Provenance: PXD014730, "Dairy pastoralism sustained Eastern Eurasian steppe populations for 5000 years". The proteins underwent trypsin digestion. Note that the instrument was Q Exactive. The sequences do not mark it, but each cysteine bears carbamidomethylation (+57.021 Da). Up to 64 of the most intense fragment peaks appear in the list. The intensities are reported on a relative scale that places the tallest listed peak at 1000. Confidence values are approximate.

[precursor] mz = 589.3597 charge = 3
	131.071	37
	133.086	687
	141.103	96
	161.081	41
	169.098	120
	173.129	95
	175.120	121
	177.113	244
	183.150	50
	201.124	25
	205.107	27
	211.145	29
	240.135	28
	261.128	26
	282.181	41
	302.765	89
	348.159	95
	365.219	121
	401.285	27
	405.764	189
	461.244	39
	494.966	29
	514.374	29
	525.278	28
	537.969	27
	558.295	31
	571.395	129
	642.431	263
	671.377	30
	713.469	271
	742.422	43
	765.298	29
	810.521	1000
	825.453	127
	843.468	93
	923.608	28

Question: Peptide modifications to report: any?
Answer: Yes, it has oxidation on M3.

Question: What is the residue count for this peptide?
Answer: A total of 17 residues.

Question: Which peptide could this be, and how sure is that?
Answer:
- SLM(+15.99)LPIATLPAAGLLLR, probability 0.99

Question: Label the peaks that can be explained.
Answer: 810.521 [y8], 713.469 [y7], 642.431 [y6], 405.764 [y8 2+], 571.395 [y5], 825.453 [b8-H2O], 175.120 [y1], 169.098 [int(PA)], 141.103 [int(PA-CO)], 348.159 [b3], 173.129 [a2], 843.468 [b8], 183.150 [int(LP-CO)], 742.422 [b7], 282.181 [int(PIA)], 461.244 [b4], 558.295 [b5], 671.377 [b6], 514.374 [y4], 211.145 [int(LP)], 240.135 [int(PAA)], 923.608 [y9], 401.285 [y3], 261.128 [int(LM(+15.99))], 201.124 [b2]